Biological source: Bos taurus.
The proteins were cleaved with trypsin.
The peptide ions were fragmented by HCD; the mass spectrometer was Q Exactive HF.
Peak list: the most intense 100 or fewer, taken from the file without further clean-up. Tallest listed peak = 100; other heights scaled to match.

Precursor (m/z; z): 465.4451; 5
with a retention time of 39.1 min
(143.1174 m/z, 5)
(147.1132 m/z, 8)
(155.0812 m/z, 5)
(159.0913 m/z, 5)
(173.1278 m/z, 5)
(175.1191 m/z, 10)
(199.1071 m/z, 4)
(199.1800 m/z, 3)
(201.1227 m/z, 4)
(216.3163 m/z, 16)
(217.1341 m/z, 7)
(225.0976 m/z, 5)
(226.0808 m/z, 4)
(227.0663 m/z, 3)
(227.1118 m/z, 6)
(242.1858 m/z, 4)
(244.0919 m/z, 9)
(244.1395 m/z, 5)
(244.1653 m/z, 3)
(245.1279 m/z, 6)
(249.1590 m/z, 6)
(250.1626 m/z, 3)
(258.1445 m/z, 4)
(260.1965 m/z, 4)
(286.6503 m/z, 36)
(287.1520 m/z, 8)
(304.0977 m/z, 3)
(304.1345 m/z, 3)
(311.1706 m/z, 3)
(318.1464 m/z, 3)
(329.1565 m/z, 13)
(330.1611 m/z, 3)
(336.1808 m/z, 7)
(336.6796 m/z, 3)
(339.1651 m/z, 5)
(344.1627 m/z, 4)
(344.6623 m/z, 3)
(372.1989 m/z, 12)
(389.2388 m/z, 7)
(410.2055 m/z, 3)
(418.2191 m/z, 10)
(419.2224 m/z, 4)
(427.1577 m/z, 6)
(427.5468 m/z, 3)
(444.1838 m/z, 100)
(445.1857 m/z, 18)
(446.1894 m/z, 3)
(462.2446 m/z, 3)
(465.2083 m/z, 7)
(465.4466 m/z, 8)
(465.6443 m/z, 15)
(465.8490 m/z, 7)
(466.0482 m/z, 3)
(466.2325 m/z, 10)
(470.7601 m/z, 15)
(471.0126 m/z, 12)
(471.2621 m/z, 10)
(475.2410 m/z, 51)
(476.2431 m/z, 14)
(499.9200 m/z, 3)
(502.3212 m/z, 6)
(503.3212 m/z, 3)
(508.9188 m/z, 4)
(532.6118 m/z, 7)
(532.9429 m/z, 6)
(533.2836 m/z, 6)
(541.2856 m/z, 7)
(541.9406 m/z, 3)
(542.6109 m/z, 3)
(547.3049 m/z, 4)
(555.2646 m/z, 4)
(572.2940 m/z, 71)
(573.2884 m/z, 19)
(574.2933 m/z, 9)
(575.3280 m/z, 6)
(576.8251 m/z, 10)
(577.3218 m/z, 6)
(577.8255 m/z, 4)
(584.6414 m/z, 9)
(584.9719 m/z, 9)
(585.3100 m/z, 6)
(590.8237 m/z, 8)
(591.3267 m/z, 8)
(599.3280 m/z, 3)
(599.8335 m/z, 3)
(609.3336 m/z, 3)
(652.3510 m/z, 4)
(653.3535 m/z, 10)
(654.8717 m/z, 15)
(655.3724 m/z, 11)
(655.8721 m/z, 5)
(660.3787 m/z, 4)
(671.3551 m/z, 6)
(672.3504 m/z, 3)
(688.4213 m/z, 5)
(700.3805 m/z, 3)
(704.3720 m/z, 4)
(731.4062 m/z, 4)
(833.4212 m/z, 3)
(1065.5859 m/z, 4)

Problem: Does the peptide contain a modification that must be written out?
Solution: None to report.

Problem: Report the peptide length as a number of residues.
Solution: Number of residues: 20.

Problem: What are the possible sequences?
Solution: RGDDSRPGPWRPFVKPGGWR
How sure: secure

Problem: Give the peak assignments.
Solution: 175.1191 (y_1), 418.2191 (y_3), 475.2410 (y_4), 572.2940 (y_5), 286.6503 (y_5 2+), 329.1565 (b_3), 444.1838 (b_4), 344.1627 (b_6 2+), 427.5468 (b_11 3+), 508.9188 (b_13 3+), 541.9406 (b_14 3+), 584.6414 (b_15 3+), 555.2646 (y_5-NH3), 427.1577 (b_4-NH3), 465.4466 (precursor 5+), 155.0812 (int PG), 217.1341 (int PF-CO), 244.1395 (int SR), 245.1279 (int PF), 159.0913 (Imm-W), 287.1520 (y_5 2+ isotope), 330.1611 (b_3 isotope), 344.6623 (b_6 2+ isotope), 419.2224 (y_3 isotope), 445.1857 (b_4 isotope), 446.1894 (b_4 2nd isotope), 465.6443 (precursor 5+ isotope), 465.8490 (precursor 5+ 2nd isotope), 466.0482 (precursor 5+ 3rd isotope), 476.2431 (y_4 isotope), 584.9719 (b_15 3+ isotope), 585.3100 (b_15 3+ 2nd isotope)